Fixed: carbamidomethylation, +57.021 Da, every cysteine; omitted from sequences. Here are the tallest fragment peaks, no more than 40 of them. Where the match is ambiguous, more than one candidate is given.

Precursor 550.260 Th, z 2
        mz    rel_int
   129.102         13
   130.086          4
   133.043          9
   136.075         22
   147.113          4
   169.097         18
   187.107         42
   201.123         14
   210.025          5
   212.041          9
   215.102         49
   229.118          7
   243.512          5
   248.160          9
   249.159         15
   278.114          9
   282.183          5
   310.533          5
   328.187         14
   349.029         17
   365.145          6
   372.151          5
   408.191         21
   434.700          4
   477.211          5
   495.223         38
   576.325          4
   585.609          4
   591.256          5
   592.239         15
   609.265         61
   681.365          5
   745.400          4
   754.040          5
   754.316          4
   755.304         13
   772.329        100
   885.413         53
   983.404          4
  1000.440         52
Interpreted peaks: y1 at 147.113, y2 at 248.160, y3 at 408.191, y4 at 495.223, y5 at 609.265, y6 at 772.329, y7 at 885.413, y8 at 1000.440, b2 at 215.102, b3 at 328.187, y1-H2O at 129.102, y1-NH3 at 130.086, y4-H2O at 477.211, y5-H2O at 591.256, y5-NH3 at 592.239, y6-H2O at 754.316, y6-NH3 at 755.304, y7-NH3²⁺ at 434.700, a2 at 187.107, internal DI-CO at 201.123, internal DI at 229.118, internal YN at 278.114, internal YNS at 365.145, imm(C(cam)) at 133.043, imm(Y) at 136.075
Assignment: VDIYNSCTK (confidence 99%)
Elemental formula: C46H74N12O17S | Precursor neutral mass: 1098.505 Da | Residues the ladder does not order: none

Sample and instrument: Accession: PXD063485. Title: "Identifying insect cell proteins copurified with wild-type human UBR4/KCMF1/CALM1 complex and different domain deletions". The sample under study is from Trichoplusia ni. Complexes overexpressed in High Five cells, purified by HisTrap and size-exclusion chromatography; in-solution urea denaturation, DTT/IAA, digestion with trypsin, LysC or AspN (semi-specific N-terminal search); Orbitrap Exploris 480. Conditions of this sample: strain: High Five cells; material: purified recombinant human UBR4/KCMF1/CALM1 complex with copurified insect proteins; extract: HisTrap affinity and size-exclusion purification. Protein digestion was performed with trypsin. MS instrument: Orbitrap Exploris 480 | fragmentation: HCD.